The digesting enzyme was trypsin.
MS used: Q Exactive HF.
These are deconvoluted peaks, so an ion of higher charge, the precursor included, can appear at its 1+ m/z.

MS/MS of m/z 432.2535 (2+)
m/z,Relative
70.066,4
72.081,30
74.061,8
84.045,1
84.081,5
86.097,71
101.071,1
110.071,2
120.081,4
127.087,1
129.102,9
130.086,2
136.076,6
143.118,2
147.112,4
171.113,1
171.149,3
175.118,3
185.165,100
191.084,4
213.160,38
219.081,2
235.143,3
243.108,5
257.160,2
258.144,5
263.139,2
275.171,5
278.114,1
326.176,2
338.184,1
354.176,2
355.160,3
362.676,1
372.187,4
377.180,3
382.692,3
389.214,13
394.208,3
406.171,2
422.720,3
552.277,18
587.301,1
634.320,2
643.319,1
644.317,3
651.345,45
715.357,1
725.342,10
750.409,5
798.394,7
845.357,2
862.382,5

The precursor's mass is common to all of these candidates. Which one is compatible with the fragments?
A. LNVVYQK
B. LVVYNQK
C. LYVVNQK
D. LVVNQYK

Best fit: B
Matching b and y ions: 3 for A, 8 for B, 4 for C and 6 for D.

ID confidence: 99%
Assigned peaks: 72.081 (imm. V) | 84.045 (imm. Q-NH3) | 84.081 (imm. K-NH3) | 86.097 (imm. L/I) | 101.071 (imm. Q) | 129.102 (y1-H2O) | 130.086 (y1-NH3) | 136.076 (imm. Y) | 147.112 (y1) | 185.165 (a2) | 213.160 (b2) | 235.143 (VY-CO internal) | 243.108 (NQ internal) | 257.160 (y2-H2O) | 258.144 (y2-NH3) | 263.139 (VY internal) | 275.171 (y2) | 278.114 (YN internal) | 326.176 (y5++) | 372.187 (y3-NH3) | 377.180 (VYN internal) | 389.214 (y3) | 406.171 (YNQ internal) | 552.277 (y4) | 634.320 (y5-NH3) | 651.345 (y5) | 750.409 (y6)